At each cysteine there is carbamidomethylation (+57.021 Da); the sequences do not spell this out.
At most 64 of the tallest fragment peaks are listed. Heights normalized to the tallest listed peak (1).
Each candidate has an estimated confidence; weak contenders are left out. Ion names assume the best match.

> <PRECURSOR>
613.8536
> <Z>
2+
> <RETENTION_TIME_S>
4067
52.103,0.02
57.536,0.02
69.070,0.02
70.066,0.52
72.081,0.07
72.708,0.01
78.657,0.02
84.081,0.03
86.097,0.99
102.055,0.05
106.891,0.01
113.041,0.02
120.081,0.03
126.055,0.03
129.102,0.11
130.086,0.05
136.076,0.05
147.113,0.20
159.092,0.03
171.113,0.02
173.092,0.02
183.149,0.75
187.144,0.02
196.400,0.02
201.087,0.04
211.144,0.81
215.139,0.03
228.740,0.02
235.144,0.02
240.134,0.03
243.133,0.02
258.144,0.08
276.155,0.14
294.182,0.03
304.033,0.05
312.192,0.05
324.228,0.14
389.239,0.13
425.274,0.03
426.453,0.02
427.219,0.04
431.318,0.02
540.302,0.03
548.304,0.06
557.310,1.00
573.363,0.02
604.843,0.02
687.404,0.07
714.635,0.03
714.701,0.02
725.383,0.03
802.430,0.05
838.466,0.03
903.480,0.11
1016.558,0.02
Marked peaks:
mz,ion
147.11,y1
276.16,y2
389.24,y3
573.36,y5
687.40,y6
802.43,y7
903.48,y8
1016.56,y9
557.31,y10 2+
211.14,b2
324.23,b3
425.27,b4
540.30,b5
725.38,b7
838.47,b8
129.10,y1-H2O
130.09,y1-NH3
258.14,y2-H2O
548.30,y10-H2O 2+
183.15,a2
604.84,prec-H2O 2+
187.14,int IT-CO
215.14,int IT
243.13,int IE
294.18,int PIT-H2O
312.19,int PIT
427.22,int PITD
70.07,Imm-P
84.08,Imm-K-NH3
86.10,Imm-L/I
102.06,Imm-E
Top candidate: IPITDNAIIEK [high]
Monoisotopic mass: 1225.6918 Da | Precursor mass error: +0.7 ppm | Explained intensity: 90% | Bonds covered: 10 of 10 | Source protein: Large subunit ribosomal protein L7e (CNAG_00656, J9VM66) | Residues: 168-178 | Species: Cryptococcus neoformans | Precursor neutral mass: 1225.693 Da | Residues whose order the peaks leave open: none

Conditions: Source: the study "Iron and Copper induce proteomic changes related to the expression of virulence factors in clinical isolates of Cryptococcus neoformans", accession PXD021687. The specimen is from Cryptococcus neoformans VNI. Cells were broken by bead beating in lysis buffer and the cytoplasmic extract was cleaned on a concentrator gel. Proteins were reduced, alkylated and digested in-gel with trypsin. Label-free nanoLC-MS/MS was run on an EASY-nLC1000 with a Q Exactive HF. The sample: strain: clinical isolate 2807 (VNI); material: cytoplasmic protein extract of yeast cells; medium: minimal medium. The protease used was trypsin. MS/MS acquired on Q Exactive HF.